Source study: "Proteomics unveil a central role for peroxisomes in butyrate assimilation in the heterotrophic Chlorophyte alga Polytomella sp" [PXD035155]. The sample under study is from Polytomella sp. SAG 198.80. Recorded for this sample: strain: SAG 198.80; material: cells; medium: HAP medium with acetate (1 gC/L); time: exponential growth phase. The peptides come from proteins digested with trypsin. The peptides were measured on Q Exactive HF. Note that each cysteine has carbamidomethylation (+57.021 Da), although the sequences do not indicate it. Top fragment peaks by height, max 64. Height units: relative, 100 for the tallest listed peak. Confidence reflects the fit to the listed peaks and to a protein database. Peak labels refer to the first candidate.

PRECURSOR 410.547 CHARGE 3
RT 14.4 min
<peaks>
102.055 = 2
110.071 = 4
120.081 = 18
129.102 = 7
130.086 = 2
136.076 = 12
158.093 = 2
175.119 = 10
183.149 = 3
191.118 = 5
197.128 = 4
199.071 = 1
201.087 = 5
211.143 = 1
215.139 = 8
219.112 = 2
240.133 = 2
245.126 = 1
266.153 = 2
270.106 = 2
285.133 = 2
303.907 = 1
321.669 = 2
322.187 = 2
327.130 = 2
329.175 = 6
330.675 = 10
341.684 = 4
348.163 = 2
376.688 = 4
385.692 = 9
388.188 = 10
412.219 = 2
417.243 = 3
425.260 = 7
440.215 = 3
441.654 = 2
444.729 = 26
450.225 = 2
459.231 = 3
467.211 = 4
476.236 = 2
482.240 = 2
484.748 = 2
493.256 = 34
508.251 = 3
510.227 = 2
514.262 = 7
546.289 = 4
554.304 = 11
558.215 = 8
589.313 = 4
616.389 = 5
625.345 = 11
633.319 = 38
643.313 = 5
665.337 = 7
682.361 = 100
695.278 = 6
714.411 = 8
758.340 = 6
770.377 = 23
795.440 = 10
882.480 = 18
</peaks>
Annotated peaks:
y1: 175.12
y3: 425.26
y4: 554.30
y5: 625.35
y6: 682.36
y6^2+: 341.68
y7: 795.44
y8: 882.48
b2: 219.11
y1-NH3: 158.09
y6-NH3: 665.34
a2: 191.12
internal AE: 201.09
imm E: 102.06
imm H: 110.07
imm F: 120.08
Peptide: FAESIGAEHIR
Match probability: 99%
Modified residues: none; Formula: C54H84N16O17; Theoretical neutral mass: 1228.6200 Da; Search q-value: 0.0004